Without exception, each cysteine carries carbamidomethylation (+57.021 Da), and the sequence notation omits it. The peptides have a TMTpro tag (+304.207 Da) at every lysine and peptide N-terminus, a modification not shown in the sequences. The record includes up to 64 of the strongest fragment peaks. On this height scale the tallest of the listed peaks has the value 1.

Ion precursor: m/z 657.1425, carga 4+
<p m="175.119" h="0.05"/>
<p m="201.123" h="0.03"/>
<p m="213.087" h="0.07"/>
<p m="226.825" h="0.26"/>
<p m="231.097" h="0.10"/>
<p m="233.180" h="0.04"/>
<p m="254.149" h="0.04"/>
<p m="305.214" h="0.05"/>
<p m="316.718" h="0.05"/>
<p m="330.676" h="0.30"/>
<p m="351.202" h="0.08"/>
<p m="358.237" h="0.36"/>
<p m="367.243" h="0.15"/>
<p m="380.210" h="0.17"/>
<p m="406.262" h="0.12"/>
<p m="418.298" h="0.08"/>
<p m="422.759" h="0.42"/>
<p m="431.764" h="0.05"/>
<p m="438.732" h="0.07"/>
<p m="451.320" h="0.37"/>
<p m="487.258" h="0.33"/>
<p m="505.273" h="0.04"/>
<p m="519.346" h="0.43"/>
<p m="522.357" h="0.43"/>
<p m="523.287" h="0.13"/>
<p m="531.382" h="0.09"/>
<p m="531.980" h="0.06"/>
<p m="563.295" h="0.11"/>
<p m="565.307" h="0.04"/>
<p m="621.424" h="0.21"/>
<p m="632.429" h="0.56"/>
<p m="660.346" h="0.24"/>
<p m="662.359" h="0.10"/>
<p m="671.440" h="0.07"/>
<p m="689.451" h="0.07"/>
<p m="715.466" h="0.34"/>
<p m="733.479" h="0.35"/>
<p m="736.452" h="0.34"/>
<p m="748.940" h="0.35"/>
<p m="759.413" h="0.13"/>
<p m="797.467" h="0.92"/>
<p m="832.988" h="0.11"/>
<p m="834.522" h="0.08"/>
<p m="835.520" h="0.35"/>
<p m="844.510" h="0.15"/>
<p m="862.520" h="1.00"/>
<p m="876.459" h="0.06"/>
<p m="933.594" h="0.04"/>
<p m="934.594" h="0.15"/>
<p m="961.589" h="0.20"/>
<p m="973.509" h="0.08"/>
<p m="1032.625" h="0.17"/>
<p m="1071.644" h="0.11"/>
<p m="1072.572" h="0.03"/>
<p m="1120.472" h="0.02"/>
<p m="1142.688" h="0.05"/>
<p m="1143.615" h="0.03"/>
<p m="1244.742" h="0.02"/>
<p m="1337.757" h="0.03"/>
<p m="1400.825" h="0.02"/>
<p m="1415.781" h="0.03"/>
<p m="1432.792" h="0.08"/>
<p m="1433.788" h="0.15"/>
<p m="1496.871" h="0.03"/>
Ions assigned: 451.320 [y1 +K]; 522.357 [y2 +A]; 621.424 [y3 +V]; 736.452 [y4 +D]; 835.520 [y5 +V]; 934.594 [y6 +V]; 1071.644 [y7 +H]; 1142.688 [y8 +A]; 1496.871 [y12]; 748.940 [y12^2]; 797.467 [y13^2 +P]; 531.980 [y13^3]; 832.988 [y14^2 +A]; 406.262 [b1 +T]; 519.346 [b2 +L]; 632.429 [b3 +L]; 733.479 [b4 +T]; 862.520 [b5 +Q[+0.9840]]; 961.589 [b6 +V]; 1032.625 [b7 +A]; 715.466 [b4-H2O]; 844.510 [b5-H2O]; 834.522 [a5]; 933.594 [a6]; 201.123 [internal-VT]; 213.087 [internal-TQ[+0.9840]-H2O]; 231.097 [internal-TQ[+0.9840]]; 254.149 [internal-PGV]; 351.202 [internal-PPGV]; 523.287 [internal-PPGVTA]; 563.295 [internal-PGVTAH]; 305.214 [cleaved tag]
Match: TLLTQ[+0.9840]VAPPGVTAHVVDVAK
Reliability: very high
Also possible: none in contention
Theoretical neutral mass: 2624.5398 Da; Explained intensity: 67%; Backbone bonds with an ion: 16 of 19; Precursor neutral mass: 2624.541 Da

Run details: The proteins underwent trypsin digestion. Analysis was carried out on Orbitrap Fusion Lumos.